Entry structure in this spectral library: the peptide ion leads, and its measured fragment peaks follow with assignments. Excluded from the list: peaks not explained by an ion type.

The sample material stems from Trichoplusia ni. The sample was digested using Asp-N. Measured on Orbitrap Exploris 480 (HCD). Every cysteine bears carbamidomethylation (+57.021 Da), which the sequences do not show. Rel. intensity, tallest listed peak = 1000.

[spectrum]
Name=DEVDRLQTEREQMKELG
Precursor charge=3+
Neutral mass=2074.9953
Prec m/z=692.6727
Peak	m/z	相対強度	帰属
1	189.124	377	y2
2	217.082	218	a2
3	245.077	277	b2
4	300.155	65	y3-H2O
5	344.147	37	b3
6	446.261	40	y4
7	654.333	80	y16³⁺
8	686.330	106	b11²⁺
9	728.361	35	b6
10	750.359	317	b12²⁺
11	807.369	54	b13-NH3²⁺
12	809.419	41	y13²⁺
13	815.879	528	b13²⁺
14	856.425	34	b7
15	866.931	37	y14²⁺
16	871.418	91	b14-NH3²⁺
17	871.924	108	b14-NH3²⁺ M+1
18	879.926	1000	b14²⁺
19	916.467	67	y15²⁺
20	935.444	194	b15-H2O²⁺
21	944.448	560	b15²⁺
22	944.949	711	b15²⁺ M+1
23	1482.674	38	b12-NH3
Confidence: 0.99